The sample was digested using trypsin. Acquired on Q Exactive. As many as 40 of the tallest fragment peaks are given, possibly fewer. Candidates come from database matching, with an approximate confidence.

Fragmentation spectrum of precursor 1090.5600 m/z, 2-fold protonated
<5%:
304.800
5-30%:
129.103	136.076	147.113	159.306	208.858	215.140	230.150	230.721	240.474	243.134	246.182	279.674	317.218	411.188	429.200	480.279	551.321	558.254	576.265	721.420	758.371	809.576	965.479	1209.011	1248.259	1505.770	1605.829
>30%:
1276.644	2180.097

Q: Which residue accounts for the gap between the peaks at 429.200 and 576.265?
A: Observed difference: 147.065. Matching residue: phenylalanine (F). Residue mass: 147.068.

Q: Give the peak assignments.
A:
ion	m/z
y1-H2O	129.10
imm Y	136.08
y1	147.11
a2	215.14
internal TK	230.15
b2	243.13
y2	246.18
y3	317.22
b4-H2O	411.19
b4	429.20
y4	480.28
y5	551.32
b5-H2O	558.25
b5	576.27
y7	721.42
b7-H2O	758.37
y9	965.48
y12	1276.64
y14	1505.77
precursor	2180.10

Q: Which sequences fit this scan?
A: EIADFVTKPVDEDGIAYAVK, very high, 99%

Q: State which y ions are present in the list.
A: y1, y2, y3, y4, y5, y7, y9, y12 and y14.

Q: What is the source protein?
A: Putative phosphatase YkrA (ykrA, Q45494), residues 232 to 251.

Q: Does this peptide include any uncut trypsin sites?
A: Missed cleavages: none.

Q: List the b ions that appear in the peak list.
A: b2, b4 and b5.